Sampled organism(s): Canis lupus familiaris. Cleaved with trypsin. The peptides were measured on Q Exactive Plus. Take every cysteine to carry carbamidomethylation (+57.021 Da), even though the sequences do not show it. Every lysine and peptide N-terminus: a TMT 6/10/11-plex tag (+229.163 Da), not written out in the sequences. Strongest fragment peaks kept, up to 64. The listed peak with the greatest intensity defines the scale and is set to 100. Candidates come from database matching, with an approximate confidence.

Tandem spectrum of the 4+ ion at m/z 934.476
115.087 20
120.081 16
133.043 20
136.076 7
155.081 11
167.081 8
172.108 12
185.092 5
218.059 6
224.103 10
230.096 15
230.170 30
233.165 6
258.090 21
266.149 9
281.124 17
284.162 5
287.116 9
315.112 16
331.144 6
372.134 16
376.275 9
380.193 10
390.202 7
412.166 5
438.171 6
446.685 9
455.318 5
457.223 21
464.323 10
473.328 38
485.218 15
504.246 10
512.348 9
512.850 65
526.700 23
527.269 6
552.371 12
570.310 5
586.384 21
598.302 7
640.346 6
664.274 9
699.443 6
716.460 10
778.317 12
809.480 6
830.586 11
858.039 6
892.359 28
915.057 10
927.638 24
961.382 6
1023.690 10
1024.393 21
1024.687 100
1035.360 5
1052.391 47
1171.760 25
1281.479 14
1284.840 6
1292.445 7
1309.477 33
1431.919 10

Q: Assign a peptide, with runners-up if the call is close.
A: CNCNNCPCPGCGLLGGPSVFIFPPKPK
ID confidence: 99%

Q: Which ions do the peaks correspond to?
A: {"imm F": 120.081, "imm C(cam)": 133.043, "int PG": 155.081, "int PS-H2O": 167.081, "int PS": 185.092, "int GC": 218.059, "int CP-CO": 230.096, "cleaved tag": 230.170, "int CP": 258.090, "int PSV-H2O": 266.149, "int PSV": 284.162, "int CPG": 315.112, "int CGL": 331.144, "int NCP": 372.134, "y_1": 376.275, "b_1": 390.202, "int PCPG": 412.166, "y_2-H2O": 455.318, "y_4^2": 464.323, "y_2": 473.328, "int PGCGL": 485.218, "b_2": 504.246, "y_5^2": 512.850, "int PPK": 552.371, "y_6^2": 586.384, "int PGCGLL": 598.302, "b_3": 664.274, "int FPPK": 699.443, "y_8^2": 716.460, "b_4": 778.317, "y_19^3": 809.480, "y_3": 830.586, "y_11^2": 858.039, "b_5": 892.359, "y_13^2": 915.057, "y_4": 927.638, "a_6": 1024.393, "y_5": 1024.687, "b_6-NH3": 1035.360, "b_6": 1052.391, "y_6": 1171.760, "a_8": 1281.479, "y_7": 1284.840, "b_8-NH3": 1292.445, "b_8": 1309.477, "y_8": 1431.919}

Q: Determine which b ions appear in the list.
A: b1, b2, b3, b4, b5, b6 and b8.

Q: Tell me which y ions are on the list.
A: y1, y2, y3, y4, y5, y6, y7, y8, y11, y13 and y19.

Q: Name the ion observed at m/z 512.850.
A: What appears at m/z 512.850 is y_5^2, namely the last 5 residues (PPKPK), charge 2+.

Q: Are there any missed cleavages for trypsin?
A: No, none.